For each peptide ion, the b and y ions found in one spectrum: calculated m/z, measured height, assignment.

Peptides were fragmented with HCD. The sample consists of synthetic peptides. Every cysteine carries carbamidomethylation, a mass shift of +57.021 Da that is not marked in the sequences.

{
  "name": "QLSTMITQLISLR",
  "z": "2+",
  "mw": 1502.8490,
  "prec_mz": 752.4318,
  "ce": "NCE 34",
  "mass_to_charge": [175.1190, 242.1499, 288.2030, 329.1819, 430.2296, 674.3542, 1074.6340, 1175.6816, 1375.7977],
  "intensity": [375, 12, 478, 686, 657, 32, 436, 999, 29],
  "ann": ["y1+", "b2+", "y2+", "b3+", "b4+", "b6+", "y9+", "y10+", "y12+"]
}

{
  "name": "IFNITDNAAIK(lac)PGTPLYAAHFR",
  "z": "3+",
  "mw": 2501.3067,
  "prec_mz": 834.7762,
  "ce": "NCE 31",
  "mass_to_charge": [175.1190, 261.1598, 301.1639, 322.1874, 375.2027, 459.2463, 487.7640, 530.2834, 538.2878, 566.7985, 601.3205, 615.3250, 704.3614, 715.3830, 764.3839, 807.4435, 818.4043, 877.4679, 889.4414, 899.9836, 957.4971, 960.4785, 974.5207, 1075.5684, 1229.6426, 1429.7587, 1542.8428, 1613.8799],
  "intensity": [989, 355, 6, 53, 353, 77, 193, 93, 35, 65, 221, 383, 28, 118, 252, 40, 20, 93, 93, 7, 35, 34, 454, 54, 999, 175, 35, 6],
  "ann": ["y1+", "b2+", "y5++", "y2+", "b3+", "y3+", "y8++", "y4+", "y9++", "y10++", "y5+", "y11++", "b6+", "y12++", "y6+", "y14++", "b7+", "y7+", "b8+", "y16++", "y17++", "b9+", "y8+", "y9+", "y11+", "y12+", "y13+", "y14+"]
}

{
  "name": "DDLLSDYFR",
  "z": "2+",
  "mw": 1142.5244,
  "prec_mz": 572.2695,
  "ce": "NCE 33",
  "mass_to_charge": [175.1190, 231.0612, 322.1874, 344.1452, 485.2507, 544.2613, 600.2776, 687.3097, 800.3937, 913.4778],
  "intensity": [343, 347, 37, 262, 340, 30, 113, 999, 597, 103],
  "ann": ["y1+", "b2+", "y2+", "b3+", "y3+", "b5+", "y4+", "y5+", "y6+", "y7+"]
}

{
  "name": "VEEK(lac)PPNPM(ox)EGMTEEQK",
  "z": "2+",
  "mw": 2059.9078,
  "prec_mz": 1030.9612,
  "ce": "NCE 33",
  "mass_to_charge": [147.1128, 229.1183, 358.1609, 752.3264, 1195.4969, 1503.6454],
  "intensity": [108, 223, 177, 999, 219, 808],
  "ann": ["y1+", "b2+", "b3+", "y13++", "y10+", "y13+"]
}

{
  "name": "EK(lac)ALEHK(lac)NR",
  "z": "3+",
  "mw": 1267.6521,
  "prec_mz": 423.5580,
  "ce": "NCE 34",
  "mass_to_charge": [175.1190, 245.1426, 289.1619, 313.6721, 330.1660, 378.1934, 401.2031, 434.7354, 470.2540, 489.2780, 514.2871, 570.3120, 626.3369, 755.3795, 868.4636, 939.5007],
  "intensity": [251, 7, 378, 895, 36, 183, 17, 365, 619, 999, 10, 55, 881, 753, 132, 55],
  "ann": ["y1+", "y3++", "y2+", "y4++", "b2+", "y5++", "b3+", "y6++", "y7++", "y3+", "b4+", "y8++", "y4+", "y5+", "y6+", "y7+"]
}

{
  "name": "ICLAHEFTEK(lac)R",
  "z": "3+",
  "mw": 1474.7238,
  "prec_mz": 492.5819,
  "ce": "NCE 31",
  "mass_to_charge": [175.1190, 274.1220, 303.1663, 375.2350, 387.2061, 441.2218, 458.2432, 504.2776, 509.7513, 545.2698, 595.3021, 601.8118, 605.3253, 752.3937, 881.4363, 1018.4952, 1089.5323],
  "intensity": [999, 143, 127, 649, 23, 45, 82, 168, 929, 410, 15, 285, 249, 532, 645, 228, 158],
  "ann": ["y1+", "b2+", "y4++", "y2+", "b3+", "y6++", "b4+", "y3+", "y7++", "y8++", "b5+", "y9++", "y4+", "y5+", "y6+", "y7+", "y8+"]
}

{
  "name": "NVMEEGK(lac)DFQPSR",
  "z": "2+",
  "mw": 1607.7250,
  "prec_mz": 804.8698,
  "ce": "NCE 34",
  "mass_to_charge": [175.1190, 214.1186, 262.1510, 345.1591, 359.2037, 474.2017, 487.2623, 603.2443, 634.3307, 749.3577, 949.4738, 1006.4952, 1135.5378, 1264.5804, 1395.6208],
  "intensity": [224, 711, 65, 196, 999, 58, 216, 35, 591, 410, 143, 782, 576, 635, 685],
  "ann": ["y1+", "b2+", "y2+", "b3+", "y3+", "b4+", "y4+", "b5+", "y5+", "y6+", "y7+", "y8+", "y9+", "y10+", "y11+"]
}

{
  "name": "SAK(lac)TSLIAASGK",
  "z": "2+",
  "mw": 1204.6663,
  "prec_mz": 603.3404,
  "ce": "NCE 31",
  "mass_to_charge": [147.1128, 159.0764, 204.1343, 291.1663, 359.1925, 362.2034, 387.2238, 433.2405, 524.3058, 546.3246, 559.8244, 659.4086, 746.4407, 773.4404, 847.4883, 1047.6045],
  "intensity": [999, 521, 163, 167, 414, 185, 32, 205, 263, 70, 72, 49, 469, 67, 702, 99],
  "ann": ["y1+", "b2+", "y2+", "y3+", "b3+", "y4+", "b7++", "y5+", "y10++", "y6+", "y11++", "y7+", "y8+", "b7+", "y9+", "y10+"]
}

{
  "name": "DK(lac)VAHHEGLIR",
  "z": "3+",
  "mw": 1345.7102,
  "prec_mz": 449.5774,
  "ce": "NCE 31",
  "mass_to_charge": [175.1190, 288.2030, 294.1792, 312.1610, 316.1503, 362.7086, 380.6905, 401.2871, 415.2187, 431.2381, 458.3085, 466.7567, 516.2909, 587.3511, 623.3148, 724.4100, 760.3737, 861.4689, 1231.6906],
  "intensity": [574, 89, 3, 109, 249, 228, 41, 6, 121, 999, 372, 242, 670, 249, 56, 408, 49, 15, 5],
  "ann": ["y1+", "y2+", "y5++", "b5++", "b2+", "y6++", "b6++", "y3+", "b3+", "y7++", "y4+", "y8++", "y9++", "y5+", "b5+", "y6+", "b6+", "y7+", "y10+"]
}

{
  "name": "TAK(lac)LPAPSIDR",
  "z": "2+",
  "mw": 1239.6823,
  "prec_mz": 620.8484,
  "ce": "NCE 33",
  "mass_to_charge": [173.0921, 175.1190, 290.1459, 294.1610, 373.2082, 378.2060, 403.2299, 434.7480, 486.2922, 490.2620, 587.3148, 658.3519, 755.4046, 868.4887, 1068.6047],
  "intensity": [19, 97, 22, 9, 385, 14, 3, 5, 25, 5, 77, 26, 999, 176, 44],
  "ann": ["b2+", "y1+", "y2+", "y5++", "b3+", "y7++", "y3+", "y8++", "b4+", "y4+", "y5+", "y6+", "y7+", "y8+", "y9+"]
}

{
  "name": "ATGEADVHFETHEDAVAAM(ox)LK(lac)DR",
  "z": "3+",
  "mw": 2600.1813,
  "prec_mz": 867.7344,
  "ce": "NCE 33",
  "mass_to_charge": [173.0921, 175.1190, 230.1135, 290.1459, 359.1561, 430.1932, 490.2620, 545.2202, 603.3461, 644.2886, 648.2862, 712.8075, 722.3484, 750.3815, 770.3210, 772.8723, 781.3475, 805.8395, 821.4186, 837.3936, 855.3737, 890.8923, 892.4557, 910.9278, 926.4108, 928.4159, 979.4573, 991.5241, 1028.9915, 1057.4585, 1062.5612, 1086.5049, 1122.0236, 1158.5062, 1177.5881, 1215.0555, 1306.6307, 1443.6897, 1544.7373, 1820.8484],
  "intensity": [356, 519, 60, 105, 203, 57, 224, 127, 305, 91, 137, 227, 108, 259, 999, 75, 232, 647, 561, 41, 153, 114, 900, 162, 47, 108, 288, 322, 226, 176, 351, 161, 148, 171, 321, 194, 284, 75, 140, 44],
  "ann": ["b2+", "y1+", "b3+", "y2+", "b4+", "b5+", "y3+", "b6+", "y4+", "b7+", "b12++", "b13++", "y12++", "y5+", "b14++", "y13++", "b8+", "b15++", "y6+", "y14++", "b16++", "b17++", "y7+", "y15++", "b18++", "b9+", "y16++", "y8+", "y17++", "b10+", "y9+", "y18++", "y19++", "b11+", "y10+", "y21++", "y11+", "y12+", "y13+", "y15+"]
}